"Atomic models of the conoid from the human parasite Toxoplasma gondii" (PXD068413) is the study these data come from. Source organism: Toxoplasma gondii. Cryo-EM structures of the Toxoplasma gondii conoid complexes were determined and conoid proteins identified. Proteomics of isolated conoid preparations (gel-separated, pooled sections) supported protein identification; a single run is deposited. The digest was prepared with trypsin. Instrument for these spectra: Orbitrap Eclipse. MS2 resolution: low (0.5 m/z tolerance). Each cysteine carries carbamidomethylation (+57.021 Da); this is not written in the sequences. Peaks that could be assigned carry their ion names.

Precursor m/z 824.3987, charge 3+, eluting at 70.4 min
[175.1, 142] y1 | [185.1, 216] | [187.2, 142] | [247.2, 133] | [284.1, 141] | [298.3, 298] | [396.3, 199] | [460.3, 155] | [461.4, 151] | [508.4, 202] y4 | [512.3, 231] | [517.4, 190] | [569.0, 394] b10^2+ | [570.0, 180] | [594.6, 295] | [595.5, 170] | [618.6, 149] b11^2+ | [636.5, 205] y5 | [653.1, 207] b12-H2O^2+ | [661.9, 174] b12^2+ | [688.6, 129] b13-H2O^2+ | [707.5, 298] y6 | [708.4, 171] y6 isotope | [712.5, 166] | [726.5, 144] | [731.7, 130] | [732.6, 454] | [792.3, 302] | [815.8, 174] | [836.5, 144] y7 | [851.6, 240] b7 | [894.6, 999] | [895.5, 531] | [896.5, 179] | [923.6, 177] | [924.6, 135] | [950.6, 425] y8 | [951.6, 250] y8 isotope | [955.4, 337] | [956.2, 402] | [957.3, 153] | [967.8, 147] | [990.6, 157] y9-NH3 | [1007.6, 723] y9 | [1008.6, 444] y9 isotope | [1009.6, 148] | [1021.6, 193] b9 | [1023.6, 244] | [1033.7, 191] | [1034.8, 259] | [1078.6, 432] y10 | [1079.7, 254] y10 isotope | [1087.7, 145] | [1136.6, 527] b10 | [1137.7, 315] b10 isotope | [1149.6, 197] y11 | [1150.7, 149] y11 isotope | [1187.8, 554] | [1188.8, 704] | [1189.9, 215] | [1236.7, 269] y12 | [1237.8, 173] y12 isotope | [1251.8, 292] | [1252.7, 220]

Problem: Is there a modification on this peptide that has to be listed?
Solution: Negative.

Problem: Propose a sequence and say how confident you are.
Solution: LQHVEEDVADVSAAGNEAQSVFR - almost certain, 99%

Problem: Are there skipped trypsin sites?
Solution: Zero missed sites.